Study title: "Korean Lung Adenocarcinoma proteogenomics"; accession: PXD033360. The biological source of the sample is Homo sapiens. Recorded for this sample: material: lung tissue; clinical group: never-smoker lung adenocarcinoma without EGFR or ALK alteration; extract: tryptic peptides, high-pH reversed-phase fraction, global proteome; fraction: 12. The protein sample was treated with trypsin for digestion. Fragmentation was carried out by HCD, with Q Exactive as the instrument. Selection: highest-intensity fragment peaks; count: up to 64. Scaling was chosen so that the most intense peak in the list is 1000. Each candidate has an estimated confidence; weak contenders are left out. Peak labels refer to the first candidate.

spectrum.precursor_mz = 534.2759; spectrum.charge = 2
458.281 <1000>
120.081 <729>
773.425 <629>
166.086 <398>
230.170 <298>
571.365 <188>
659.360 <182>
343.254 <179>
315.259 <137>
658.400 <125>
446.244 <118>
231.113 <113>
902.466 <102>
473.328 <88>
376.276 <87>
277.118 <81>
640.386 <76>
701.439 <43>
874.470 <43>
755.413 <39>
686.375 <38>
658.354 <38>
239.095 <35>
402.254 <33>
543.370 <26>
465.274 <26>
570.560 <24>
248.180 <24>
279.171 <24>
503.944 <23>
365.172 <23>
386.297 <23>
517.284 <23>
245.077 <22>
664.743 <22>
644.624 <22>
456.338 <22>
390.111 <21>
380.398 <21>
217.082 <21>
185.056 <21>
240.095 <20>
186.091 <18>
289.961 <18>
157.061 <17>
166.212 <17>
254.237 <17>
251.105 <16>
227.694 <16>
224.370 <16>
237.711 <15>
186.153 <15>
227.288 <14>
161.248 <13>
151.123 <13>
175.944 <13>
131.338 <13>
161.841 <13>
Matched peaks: 166.086 y1 +F | 343.254 b1 +[TMT6plex]-L | 458.281 b2 +D | 571.365 b3 +I | 658.400 b4 +S | 773.425 b5 +D | 902.466 b6 +E | 277.118 y2-H2O | 640.386 b4-H2O | 755.413 b5-H2O | 315.259 a1 | 543.370 a3 | 874.470 a6 | 217.082 int(DE-CO) | 245.077 int(DE) | 120.081 immonium F | 230.170 whole tag
Peptide: [TMT6plex]-LDISDEF (prob. 98%)
Error: -1.2 ppm
Share of listed intensity explained: 75%
Cleavages seen: 6 of 6
Measured neutral mass: 1066.537 Da
Termini: one end was not made by the enzyme